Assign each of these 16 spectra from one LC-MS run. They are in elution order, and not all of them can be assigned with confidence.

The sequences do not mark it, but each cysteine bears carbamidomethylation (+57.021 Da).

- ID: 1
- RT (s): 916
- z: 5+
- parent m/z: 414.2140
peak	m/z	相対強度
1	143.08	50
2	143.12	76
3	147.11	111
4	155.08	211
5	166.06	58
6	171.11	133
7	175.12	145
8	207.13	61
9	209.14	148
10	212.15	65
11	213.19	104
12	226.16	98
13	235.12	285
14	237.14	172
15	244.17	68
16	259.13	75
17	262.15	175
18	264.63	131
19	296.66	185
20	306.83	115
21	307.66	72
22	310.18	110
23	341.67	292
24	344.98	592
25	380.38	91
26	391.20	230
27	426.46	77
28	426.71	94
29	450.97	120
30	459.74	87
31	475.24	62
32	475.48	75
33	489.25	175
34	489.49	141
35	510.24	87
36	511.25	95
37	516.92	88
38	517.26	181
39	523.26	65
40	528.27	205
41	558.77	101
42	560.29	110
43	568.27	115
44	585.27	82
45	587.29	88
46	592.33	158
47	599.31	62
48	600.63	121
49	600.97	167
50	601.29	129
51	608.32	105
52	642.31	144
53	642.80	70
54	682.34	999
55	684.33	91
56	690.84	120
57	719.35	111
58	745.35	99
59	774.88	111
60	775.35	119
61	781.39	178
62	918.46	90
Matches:
  LGPPHQGPPMHHVPGHESR, 99%
PTMs: none | Precursor error: +15.4 ppm | Protein match: Cleavage stimulation factor subunit 2 (CSTF2, P33240) | Protein's organism: Homo sapiens | Specificity: one end was not made by the enzyme | Order not fixed by the main ion series: L1-G2, H5-Q6, P9-M10
Explained peaks:
  175.12 y1
  262.15 y2
  391.20 y3
  264.63 y4(2+)
  585.27 y5
  682.34 y6
  341.67 y6(2+)
  781.39 y7
  918.46 y8
  459.74 y8(2+)
  306.83 y8(3+)
  528.27 y9(2+)
  642.31 y11(2+)
  690.84 y12(2+)
  719.35 y13(2+)
  568.27 y15(3+)
  600.63 y16(3+)
  171.11 b2
  510.24 y4-18
  774.88 y14-17(2+)
  143.12 a2
  155.08 int(GP)
  207.13 int(PH-28)
  209.14 int(HV-28)
  235.12 int(PH)
  237.14 int(HV)
  517.26 int(PPHQG)

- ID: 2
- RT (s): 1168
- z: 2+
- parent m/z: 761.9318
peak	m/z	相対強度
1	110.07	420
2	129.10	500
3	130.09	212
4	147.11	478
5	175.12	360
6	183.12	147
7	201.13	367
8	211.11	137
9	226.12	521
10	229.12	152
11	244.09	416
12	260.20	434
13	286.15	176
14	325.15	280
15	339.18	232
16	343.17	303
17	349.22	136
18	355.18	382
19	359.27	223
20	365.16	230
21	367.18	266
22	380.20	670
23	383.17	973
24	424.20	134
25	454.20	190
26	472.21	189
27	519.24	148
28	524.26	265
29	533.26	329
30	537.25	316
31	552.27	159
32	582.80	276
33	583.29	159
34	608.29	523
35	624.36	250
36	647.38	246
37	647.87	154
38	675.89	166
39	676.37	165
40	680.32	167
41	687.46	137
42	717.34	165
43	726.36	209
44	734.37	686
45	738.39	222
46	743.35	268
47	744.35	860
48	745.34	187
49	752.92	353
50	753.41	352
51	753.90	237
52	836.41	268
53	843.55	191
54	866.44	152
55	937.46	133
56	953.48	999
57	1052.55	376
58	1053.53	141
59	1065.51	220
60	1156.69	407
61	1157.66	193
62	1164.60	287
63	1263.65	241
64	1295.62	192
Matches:
  ATGHGQQGVTQVVLK, 99%
PTMs: none | Precursor error: +14.9 ppm | Protein match: Host cell factor 1 (HCFC1, P51610) | Protein's organism: Homo sapiens | Specificity: one end was not made by the enzyme | Order not fixed by the main ion series: A1-T2, G8-V9
Explained peaks:
  147.11 y1
  260.20 y2
  359.27 y3
  687.46 y6
  843.55 y8
  1156.69 y11
  647.38 y12(2+)
  675.89 y13(2+)
  367.18 b4
  424.20 b5
  552.27 b6
  680.32 b7
  836.41 b9
  937.46 b10
  1065.51 b11
  533.26 b11(2+)
  1164.60 b12
  582.80 b12(2+)
  1263.65 b13
  129.10 y1-18
  130.09 y1-17
  524.26 b11-18(2+)
  339.18 a4
  752.92 precursor-18(2+)
  753.41 precursor-17(2+)
  110.07 H immonium

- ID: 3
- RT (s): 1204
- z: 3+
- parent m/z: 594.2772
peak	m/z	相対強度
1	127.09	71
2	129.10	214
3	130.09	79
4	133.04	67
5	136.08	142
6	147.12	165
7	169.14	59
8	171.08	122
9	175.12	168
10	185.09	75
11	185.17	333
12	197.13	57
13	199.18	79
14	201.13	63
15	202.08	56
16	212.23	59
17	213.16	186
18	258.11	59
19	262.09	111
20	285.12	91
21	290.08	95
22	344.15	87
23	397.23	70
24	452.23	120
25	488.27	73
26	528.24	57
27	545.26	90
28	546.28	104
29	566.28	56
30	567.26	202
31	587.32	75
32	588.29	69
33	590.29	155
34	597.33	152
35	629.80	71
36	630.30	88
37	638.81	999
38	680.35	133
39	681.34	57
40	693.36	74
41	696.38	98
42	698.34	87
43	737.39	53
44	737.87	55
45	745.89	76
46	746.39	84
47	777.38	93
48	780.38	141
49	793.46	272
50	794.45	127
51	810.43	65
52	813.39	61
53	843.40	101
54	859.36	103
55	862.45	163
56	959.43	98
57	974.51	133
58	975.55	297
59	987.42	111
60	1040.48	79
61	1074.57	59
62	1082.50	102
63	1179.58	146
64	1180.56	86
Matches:
  GGSTSDPPSSQSFSFHR, 90%
PTMs: none | Precursor error: +16.0 ppm | Protein match: Beta-1-syntrophin (SNTB1, Q13884) | Protein's organism: Homo sapiens | Specificity: one end was not made by the enzyme | Order not fixed by the main ion series: G1-S3, T4-D6, S9-Q11, S14-H16
Explained peaks:
  175.12 y1
  546.28 y4
  693.36 y5
  780.38 y6
  1082.50 y9
  1179.58 y10
  590.29 y10(2+)
  638.81 y11(2+)
  202.08 b3
  629.80 y11-18(2+)
  630.30 y11-17(2+)
  285.12 b4-18

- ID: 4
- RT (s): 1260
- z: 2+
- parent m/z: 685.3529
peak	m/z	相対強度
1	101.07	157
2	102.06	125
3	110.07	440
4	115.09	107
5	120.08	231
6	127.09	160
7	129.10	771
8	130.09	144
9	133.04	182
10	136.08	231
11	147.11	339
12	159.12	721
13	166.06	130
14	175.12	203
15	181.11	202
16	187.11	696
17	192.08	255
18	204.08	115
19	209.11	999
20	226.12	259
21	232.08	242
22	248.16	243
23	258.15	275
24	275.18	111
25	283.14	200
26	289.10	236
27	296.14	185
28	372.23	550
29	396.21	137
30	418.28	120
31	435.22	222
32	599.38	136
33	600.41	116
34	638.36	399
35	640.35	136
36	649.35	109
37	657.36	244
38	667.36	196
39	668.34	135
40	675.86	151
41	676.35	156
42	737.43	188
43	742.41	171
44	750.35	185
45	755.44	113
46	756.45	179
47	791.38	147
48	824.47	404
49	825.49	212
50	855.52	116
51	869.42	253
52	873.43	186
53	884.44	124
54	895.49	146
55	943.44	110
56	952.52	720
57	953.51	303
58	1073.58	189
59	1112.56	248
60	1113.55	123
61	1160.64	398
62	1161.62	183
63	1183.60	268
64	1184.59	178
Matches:
  SVACGASVGYAVTK, 99%
PTMs: only the fixed ones | Precursor error: +15.0 ppm | Protein match: Regulator of chromosome condensation (RCC1, P18754) | Protein's organism: Homo sapiens | Specificity: one end was not made by the enzyme | Order not fixed by the main ion series: S1-V2, G9-V12
Explained peaks:
  147.11 y1
  248.16 y2
  638.36 y6
  737.43 y7
  824.47 y8
  895.49 y9
  952.52 y10
  1112.56 y11
  1183.60 y12
  187.11 b2
  258.15 b3
  129.10 y1-18
  130.09 y1-17
  159.12 a2
  676.35 precursor-18(2+)
  289.10 int(ACG)
  133.04 C(cam) immonium
  136.08 Y immonium

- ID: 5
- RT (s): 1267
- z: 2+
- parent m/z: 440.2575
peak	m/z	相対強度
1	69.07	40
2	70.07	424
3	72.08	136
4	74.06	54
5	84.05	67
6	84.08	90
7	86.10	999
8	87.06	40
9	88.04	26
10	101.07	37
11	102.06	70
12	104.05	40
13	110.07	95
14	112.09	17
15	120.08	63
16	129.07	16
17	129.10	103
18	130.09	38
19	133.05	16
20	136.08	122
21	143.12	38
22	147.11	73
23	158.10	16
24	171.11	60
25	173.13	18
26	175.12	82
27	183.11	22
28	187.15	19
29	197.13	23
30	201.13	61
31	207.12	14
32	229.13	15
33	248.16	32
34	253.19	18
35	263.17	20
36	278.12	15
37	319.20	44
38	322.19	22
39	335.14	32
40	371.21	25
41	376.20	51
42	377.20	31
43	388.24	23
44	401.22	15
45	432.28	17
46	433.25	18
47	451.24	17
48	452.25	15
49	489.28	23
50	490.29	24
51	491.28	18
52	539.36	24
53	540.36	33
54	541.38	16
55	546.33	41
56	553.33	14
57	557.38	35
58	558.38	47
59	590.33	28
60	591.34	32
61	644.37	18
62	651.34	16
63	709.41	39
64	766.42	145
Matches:
  IGYNLATK, 98%
PTMs: none | Precursor error: +16.2 ppm | Protein match: Succinate--CoA ligase [GDP-forming] subunit beta, mitochondrial (SUCLG2, Q96I99) | Protein's organism: Homo sapiens | Specificity: one end was not made by the enzyme | Order not fixed by the main ion series: none
Explained peaks:
  147.11 y1
  248.16 y2
  319.20 y3
  432.28 y4
  546.33 y5
  709.41 y6
  766.42 y7
  171.11 b2
  129.10 y1-18
  130.09 y1-17
  143.12 a2
  335.14 int(GYN)
  74.06 T immonium
  84.08 K-17 immonium
  86.10 L/I immonium
  87.06 N immonium
  136.08 Y immonium

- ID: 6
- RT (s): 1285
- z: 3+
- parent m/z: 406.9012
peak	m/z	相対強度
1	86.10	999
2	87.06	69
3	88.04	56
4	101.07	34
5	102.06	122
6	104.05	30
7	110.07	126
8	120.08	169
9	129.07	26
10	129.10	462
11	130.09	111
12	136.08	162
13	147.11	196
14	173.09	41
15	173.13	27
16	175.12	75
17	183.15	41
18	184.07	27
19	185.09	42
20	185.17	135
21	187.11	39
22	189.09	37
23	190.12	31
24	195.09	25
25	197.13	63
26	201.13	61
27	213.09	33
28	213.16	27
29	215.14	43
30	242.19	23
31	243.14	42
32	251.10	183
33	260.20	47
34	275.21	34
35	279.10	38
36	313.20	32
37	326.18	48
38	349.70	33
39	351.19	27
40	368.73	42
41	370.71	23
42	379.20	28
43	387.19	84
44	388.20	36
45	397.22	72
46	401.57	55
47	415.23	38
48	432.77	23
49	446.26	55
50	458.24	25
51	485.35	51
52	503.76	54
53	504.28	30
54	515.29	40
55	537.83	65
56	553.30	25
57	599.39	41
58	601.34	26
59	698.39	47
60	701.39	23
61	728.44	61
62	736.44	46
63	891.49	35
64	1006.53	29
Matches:
  IVDYENPLKK, 99%
PTMs: none | Precursor error: +13.3 ppm | Protein match: Nck-associated protein 1 (NCKAP1, Q9Y2A7) | Protein's organism: Homo sapiens | Specificity: one end was not made by the enzyme | Order not fixed by the main ion series: P7-L8
Explained peaks:
  147.11 y1
  275.21 y2
  485.35 y4
  599.39 y5
  728.44 y6
  891.49 y7
  446.26 y7(2+)
  1006.53 y8
  503.76 y8(2+)
  553.30 y9(2+)
  213.16 b2
  129.10 y1-18
  130.09 y1-17
  185.17 a2
  86.10 L/I immonium
  87.06 N immonium
  88.04 D immonium
  102.06 E immonium
  136.08 Y immonium

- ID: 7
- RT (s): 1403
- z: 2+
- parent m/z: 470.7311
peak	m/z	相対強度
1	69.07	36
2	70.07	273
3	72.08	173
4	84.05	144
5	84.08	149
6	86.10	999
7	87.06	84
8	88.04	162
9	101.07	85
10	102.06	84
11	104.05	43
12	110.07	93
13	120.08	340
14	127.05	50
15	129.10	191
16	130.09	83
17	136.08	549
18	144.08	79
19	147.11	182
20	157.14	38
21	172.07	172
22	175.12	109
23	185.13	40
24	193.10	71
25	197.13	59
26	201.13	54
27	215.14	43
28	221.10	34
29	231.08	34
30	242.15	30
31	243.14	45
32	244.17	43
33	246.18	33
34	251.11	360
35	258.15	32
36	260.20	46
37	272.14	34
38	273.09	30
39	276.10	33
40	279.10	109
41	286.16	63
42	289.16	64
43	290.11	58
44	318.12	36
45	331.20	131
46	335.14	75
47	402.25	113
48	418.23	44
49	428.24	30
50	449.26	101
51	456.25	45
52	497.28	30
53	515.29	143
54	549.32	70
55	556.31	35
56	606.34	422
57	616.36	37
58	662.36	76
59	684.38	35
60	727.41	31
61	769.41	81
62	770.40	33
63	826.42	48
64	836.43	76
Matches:
  DYFPSPSK, 85%
PTMs: none | Precursor error: +14.7 ppm | Protein match: Ankyrin repeat and LEM domain-containing protein 2 (ANKLE2, Q86XL3) | Protein's organism: Homo sapiens | Specificity: one end was not made by the enzyme | Order not fixed by the main ion series: D1-Y2, P6-S7
Explained peaks:
  147.11 y1
  331.20 y3
  418.23 y4
  515.29 y5
  258.15 y5(2+)
  662.36 y6
  279.10 b2
  129.10 y1-18
  130.09 y1-17
  497.28 y5-18
  88.04 a1
  251.11 a2
  70.07 P immonium
  84.08 K-17 immonium
  120.08 F immonium
  136.08 Y immonium

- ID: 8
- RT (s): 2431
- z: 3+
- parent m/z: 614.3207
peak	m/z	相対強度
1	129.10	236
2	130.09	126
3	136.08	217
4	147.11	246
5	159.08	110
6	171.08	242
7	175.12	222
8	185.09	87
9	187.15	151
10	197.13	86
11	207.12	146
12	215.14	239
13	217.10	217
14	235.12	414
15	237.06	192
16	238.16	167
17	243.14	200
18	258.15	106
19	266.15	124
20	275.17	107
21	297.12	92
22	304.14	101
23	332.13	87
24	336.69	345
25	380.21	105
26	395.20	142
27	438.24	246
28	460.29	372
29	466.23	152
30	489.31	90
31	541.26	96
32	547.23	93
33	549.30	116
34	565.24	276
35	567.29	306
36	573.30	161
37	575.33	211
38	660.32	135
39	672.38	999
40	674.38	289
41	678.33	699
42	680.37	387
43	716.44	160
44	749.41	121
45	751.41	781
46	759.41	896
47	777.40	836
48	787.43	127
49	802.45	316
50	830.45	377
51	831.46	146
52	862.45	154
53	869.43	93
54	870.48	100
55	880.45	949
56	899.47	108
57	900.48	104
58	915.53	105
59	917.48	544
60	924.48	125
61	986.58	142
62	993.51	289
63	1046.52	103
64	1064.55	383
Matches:
  HPSQDLVFSASPDATIR, 99%
PTMs: none | Precursor error: +15.6 ppm | Protein match: Pre-mRNA-processing factor 19 (PRPF19, Q9UMS4) | Protein's organism: Homo sapiens | Specificity: one end was not made by the enzyme | Order not fixed by the main ion series: H1-P2, S3-D5, A14-I16
Explained peaks:
  175.12 y1
  460.29 y4
  575.33 y5
  672.38 y6
  336.69 y6(2+)
  759.41 y7
  380.21 y7(2+)
  830.45 y8
  917.48 y9
  1064.55 y10
  235.12 b2
  565.24 b5
  678.33 b6
  777.40 b7
  899.47 y9-18
  573.30 y11-18(2+)
  304.14 b3-18
  217.10 b4-17(2+)
  547.23 b5-18
  660.32 b6-18
  185.09 int(PS)
  187.15 int(TI-28)
  197.13 int(TI-18)
  215.14 int(TI)
  541.26 int(PSQDL)

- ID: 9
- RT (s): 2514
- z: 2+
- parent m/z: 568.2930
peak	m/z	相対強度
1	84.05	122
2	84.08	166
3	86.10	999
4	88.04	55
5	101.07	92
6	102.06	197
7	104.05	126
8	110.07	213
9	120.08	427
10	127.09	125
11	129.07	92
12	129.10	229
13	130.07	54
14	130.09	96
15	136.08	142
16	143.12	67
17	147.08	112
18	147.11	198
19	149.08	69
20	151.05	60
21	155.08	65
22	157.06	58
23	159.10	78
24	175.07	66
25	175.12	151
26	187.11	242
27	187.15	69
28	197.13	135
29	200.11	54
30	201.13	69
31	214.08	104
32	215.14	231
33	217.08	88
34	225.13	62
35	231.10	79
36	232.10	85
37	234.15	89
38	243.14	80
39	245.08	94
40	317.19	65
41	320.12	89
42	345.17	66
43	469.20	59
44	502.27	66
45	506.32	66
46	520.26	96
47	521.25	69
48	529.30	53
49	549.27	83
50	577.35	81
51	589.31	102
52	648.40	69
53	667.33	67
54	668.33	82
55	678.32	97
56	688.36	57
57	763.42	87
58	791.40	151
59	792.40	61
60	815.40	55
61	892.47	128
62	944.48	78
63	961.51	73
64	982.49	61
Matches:
  SSGLLEWESK, 99%
PTMs: none | Precursor error: +13.9 ppm | Protein match: Heterogeneous nuclear ribonucleoprotein L (HNRNPL, P14866) | Protein's organism: Homo sapiens | Specificity: one end was not made by the enzyme | Order not fixed by the main ion series: W7-E8
Explained peaks:
  147.11 y1
  234.15 y2
  549.27 y4
  678.32 y5
  791.40 y6
  961.51 y8
  175.07 b2
  232.10 b3
  129.10 y1-18
  130.09 y1-17
  944.48 y8-17
  157.06 b2-18
  214.08 b3-18
  147.08 a2
  84.05 E-18 immonium
  84.08 K-17 immonium
  86.10 L/I immonium
  102.06 E immonium
  159.10 W immonium

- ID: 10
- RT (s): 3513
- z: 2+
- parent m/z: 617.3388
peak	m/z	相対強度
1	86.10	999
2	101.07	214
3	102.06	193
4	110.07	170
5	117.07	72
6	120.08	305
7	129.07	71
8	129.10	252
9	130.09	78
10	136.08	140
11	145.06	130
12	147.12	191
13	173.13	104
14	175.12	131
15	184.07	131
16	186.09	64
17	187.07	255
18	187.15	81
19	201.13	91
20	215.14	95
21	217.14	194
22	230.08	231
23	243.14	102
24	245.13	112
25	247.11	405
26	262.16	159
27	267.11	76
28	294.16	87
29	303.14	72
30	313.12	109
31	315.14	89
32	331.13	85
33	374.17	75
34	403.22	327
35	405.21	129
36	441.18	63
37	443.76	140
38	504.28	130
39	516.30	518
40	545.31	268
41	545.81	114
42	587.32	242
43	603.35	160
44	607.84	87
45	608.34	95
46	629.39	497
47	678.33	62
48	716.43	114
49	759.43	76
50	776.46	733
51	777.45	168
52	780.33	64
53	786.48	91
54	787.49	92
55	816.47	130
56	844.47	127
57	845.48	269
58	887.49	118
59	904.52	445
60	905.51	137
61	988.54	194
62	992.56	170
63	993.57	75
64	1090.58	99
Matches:
  GSPFELVVSGNK, 99%
PTMs: none | Precursor error: +18.6 ppm | Protein match: CD109 antigen (CD109, Q6YHK3) | Protein's organism: Homo sapiens | Specificity: one end was not made by the enzyme | Order not fixed by the main ion series: G1-S2, S9-N11
Explained peaks:
  147.12 y1
  405.21 y4
  504.28 y5
  603.35 y6
  716.43 y7
  845.48 y8
  992.56 y9
  545.31 y10(2+)
  145.06 b2
  129.10 y1-18
  130.09 y1-17
  117.07 a2
  86.10 L/I immonium
  102.06 E immonium
  120.08 F immonium

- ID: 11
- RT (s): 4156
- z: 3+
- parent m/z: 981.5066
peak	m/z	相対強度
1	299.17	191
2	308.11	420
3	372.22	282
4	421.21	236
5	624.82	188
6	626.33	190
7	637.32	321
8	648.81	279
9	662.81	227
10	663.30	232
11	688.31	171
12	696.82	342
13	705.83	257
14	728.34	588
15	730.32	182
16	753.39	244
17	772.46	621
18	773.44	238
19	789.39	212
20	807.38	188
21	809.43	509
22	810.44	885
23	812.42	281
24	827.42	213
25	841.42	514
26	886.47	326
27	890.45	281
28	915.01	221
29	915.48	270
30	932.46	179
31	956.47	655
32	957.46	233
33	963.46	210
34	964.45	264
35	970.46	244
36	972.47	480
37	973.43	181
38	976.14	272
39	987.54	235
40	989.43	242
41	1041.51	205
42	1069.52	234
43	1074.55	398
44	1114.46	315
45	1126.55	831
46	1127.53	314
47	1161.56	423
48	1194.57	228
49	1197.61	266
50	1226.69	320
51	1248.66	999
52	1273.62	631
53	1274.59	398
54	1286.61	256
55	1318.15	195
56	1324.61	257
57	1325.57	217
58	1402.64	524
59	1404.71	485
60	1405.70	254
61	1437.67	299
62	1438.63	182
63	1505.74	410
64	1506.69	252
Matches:
  FCLQNAQHDPLLTGVSSSTNPFRPQK, 90%
PTMs: only the fixed ones | Precursor error: +16.1 ppm | Specificity: one end was not made by the enzyme | Order not fixed by the main ion series: F1-C2, L3-Q4, A6-D9, P10-L11, G14-V15, T19-N20, P21-R23, P24-K26
Explained peaks:
  372.22 y3
  772.46 y6
  987.54 y8
  1074.55 y9
  1248.66 y11
  624.82 y11(2+)
  1404.71 y13
  1505.74 y14
  753.39 y14(2+)
  915.01 y17(2+)
  1197.61 y22(2+)
  308.11 b2
  663.30 b5
  1114.46 b9
  1324.61 b11
  662.81 b11(2+)
  1437.67 b12
  789.39 b14-18(2+)

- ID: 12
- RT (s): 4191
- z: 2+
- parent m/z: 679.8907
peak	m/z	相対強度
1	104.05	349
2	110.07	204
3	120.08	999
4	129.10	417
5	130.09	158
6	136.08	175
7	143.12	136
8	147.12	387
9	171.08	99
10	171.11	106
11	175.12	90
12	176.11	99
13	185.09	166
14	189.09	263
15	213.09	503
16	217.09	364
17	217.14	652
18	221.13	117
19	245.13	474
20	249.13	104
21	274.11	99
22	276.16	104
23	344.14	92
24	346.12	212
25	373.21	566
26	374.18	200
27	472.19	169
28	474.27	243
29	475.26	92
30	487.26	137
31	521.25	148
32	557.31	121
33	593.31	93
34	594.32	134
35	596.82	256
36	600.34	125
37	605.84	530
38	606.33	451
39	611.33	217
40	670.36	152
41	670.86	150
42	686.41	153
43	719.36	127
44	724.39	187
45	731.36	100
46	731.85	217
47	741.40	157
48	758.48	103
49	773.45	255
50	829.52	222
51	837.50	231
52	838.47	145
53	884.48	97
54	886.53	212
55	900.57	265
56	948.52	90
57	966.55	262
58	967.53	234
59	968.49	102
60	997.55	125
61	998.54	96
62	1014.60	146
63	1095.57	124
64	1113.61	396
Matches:
  TDELAALQITGVK, 80%
Explained peaks:
  147.12 y1
  758.48 y7
  829.52 y8
  900.57 y9
  217.09 b2
  346.12 b3
  1113.61 b11
  129.10 y1-18
  130.09 y1-17
  1095.57 b11-18
  189.09 a2

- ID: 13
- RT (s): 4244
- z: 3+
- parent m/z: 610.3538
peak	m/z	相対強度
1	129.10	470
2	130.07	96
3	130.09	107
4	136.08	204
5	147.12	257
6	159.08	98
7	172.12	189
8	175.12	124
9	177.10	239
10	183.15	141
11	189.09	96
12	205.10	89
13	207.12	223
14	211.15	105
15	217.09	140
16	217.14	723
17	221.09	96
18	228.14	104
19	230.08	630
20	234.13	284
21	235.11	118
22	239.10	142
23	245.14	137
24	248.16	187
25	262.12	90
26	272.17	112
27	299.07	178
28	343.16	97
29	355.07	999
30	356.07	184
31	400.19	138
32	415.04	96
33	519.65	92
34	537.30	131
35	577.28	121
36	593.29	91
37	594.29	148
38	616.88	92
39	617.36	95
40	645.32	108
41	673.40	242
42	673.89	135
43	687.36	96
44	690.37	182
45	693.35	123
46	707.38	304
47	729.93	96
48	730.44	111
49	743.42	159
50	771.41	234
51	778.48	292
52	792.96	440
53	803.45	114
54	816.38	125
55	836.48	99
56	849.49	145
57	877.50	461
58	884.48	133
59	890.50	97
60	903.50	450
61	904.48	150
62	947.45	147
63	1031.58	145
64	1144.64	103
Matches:
  MIVNNLLKPISVEGSSK, 90%
PTMs: none | Precursor error: +14.6 ppm | Protein match: Calcyclin-binding protein (CACYBP, Q9HB71) | Protein's organism: Homo sapiens | Specificity: one end was not made by the enzyme | Order not fixed by the main ion series: N4-L6, P9-I10, S11-S16
Explained peaks:
  147.12 y1
  693.35 y7
  903.50 y9
  1031.58 y10
  1144.64 y11
  743.42 y14(2+)
  792.96 y15(2+)
  849.49 y16(2+)
  245.14 b2
  129.10 y1-18
  130.09 y1-17
  217.14 a2

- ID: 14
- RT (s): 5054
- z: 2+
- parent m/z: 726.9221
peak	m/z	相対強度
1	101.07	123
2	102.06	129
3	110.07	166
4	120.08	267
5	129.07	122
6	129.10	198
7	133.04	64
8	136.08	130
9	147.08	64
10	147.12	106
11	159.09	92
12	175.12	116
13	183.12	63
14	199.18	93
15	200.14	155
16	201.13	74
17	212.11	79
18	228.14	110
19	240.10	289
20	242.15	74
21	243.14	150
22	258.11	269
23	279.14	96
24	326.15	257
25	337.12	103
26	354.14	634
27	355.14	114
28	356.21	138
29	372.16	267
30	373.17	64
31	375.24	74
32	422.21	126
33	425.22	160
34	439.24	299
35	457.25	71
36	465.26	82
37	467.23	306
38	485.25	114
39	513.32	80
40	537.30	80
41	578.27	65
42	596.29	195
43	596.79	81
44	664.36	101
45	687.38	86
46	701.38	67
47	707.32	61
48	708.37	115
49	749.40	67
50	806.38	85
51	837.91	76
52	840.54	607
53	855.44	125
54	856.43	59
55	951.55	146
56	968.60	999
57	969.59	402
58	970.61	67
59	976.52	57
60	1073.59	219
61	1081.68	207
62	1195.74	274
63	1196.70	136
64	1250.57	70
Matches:
  EQNIQLPAALLSR, 90%
PTMs: none | Precursor error: +13.8 ppm | Protein match: DNA replication licensing factor MCM7 (MCM7, P33993) | Protein's organism: Homo sapiens | Specificity: one end was not made by the enzyme | Order not fixed by the main ion series: E1-Q2, L6-L10, L11-S12
Explained peaks:
  175.12 y1
  375.24 y3
  840.54 y8
  968.60 y9
  1081.68 y10
  1195.74 y11
  258.11 b2
  372.16 b3
  485.25 b4
  951.55 y9-17
  240.10 b2-18
  354.14 b3-18
  467.23 b4-18
  596.29 b5-17
  708.37 b6-18
  102.06 a1
  101.07 Q immonium

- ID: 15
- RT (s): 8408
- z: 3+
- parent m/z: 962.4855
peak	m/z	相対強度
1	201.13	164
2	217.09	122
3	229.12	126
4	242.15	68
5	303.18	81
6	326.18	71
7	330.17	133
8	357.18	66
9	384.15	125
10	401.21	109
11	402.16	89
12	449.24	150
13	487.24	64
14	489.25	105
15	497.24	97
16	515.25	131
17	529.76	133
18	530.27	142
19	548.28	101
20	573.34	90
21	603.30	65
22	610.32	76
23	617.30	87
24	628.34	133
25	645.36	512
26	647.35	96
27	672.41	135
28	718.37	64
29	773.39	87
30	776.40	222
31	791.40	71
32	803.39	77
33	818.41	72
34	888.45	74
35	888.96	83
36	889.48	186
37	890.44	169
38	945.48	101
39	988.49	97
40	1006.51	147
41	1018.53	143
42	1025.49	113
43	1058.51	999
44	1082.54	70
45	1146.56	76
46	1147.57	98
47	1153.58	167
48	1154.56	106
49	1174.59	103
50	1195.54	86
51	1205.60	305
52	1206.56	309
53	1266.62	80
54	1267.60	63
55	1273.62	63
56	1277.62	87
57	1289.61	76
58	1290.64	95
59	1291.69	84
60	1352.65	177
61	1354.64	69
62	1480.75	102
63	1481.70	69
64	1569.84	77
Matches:
  SEIAFVATGTNLSLQ[Deamidated]FFPASWQGEQR, 70%
  SEIAFVATGTN[Deamidated]LSLQFFPASWQGEQR, 15%
Protein match: Core-binding factor subunit beta (CBFB, Q13951) | Protein's organism: Homo sapiens
Explained peaks for the leading candidate:
  303.18 y2
  489.25 y4
  617.30 y5
  803.39 y6
  1058.51 y9
  529.76 y9(2+)
  1205.60 y10
  603.30 y10(2+)
  1352.65 y11
  1481.70 y12
  217.09 b2
  330.17 b3
  401.21 b4
  548.28 b5
  647.35 b6
  1291.69 b13
  888.96 y15-18(2+)
  1025.49 y18-17(2+)
  530.27 b5-18

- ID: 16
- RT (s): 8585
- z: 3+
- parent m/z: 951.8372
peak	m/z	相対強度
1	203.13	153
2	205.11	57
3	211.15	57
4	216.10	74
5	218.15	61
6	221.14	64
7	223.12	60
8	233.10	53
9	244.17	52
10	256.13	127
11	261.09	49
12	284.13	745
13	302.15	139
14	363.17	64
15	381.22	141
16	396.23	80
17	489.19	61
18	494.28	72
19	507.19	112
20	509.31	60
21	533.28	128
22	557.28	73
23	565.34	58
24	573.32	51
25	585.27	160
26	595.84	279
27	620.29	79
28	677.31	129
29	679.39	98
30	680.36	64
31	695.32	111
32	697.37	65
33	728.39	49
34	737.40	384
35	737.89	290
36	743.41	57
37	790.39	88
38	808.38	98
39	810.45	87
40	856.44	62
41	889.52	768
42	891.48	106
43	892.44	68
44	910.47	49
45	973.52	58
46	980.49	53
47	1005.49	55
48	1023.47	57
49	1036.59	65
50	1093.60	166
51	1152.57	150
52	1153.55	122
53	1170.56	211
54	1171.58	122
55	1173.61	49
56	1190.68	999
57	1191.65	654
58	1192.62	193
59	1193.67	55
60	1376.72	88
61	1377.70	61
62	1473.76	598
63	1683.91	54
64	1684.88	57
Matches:
  EMYTLGITNFPIPGEPGFPLNAIYAK, 99%
PTMs: none | Precursor error: +15.4 ppm | Protein match: Actin-related protein 2/3 complex subunit 3 (ARPC3, O15145) | Protein's organism: Homo sapiens | Order not fixed by the main ion series: E1-M2, Y3-G6, T8-N9, P11-I12, G14-E15, P19-L20, A22-I23, A25-K26
Explained peaks:
  218.15 y2
  381.22 y3
  565.34 y5
  679.39 y6
  889.52 y8
  1036.59 y9
  1093.60 y10
  1190.68 y11
  595.84 y11(2+)
  1376.72 y13
  1473.76 y14
  737.40 y14(2+)
  1683.91 y16
  261.09 b2
  695.32 b6
  808.38 b7
  1023.47 b9
  1170.56 b10
  1173.61 y11-17
  680.36 y13-17(2+)
  728.39 y14-18(2+)
  507.19 b4-18
  677.31 b6-18
  790.39 b7-18
  1005.49 b9-18
  1152.57 b10-18
  1153.55 b10-17
  233.10 a2
  211.15 int(PI)
  216.10 int(TN)
  284.13 int(PGE)
  302.15 int(PGF)
  396.23 int(PLNA)
  585.27 int(PGEPGF)

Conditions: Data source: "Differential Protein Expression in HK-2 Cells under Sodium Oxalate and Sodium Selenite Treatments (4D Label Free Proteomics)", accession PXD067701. organism=Homo sapiens. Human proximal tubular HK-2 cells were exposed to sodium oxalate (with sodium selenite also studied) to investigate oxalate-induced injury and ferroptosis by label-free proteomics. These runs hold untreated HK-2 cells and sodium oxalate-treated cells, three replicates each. Conditions of this sample: strain: HK-2; material: cells; treatment: sodium oxalate. The sample was digested using trypsin. Instrument = Q Exactive; fragmentation = HCD.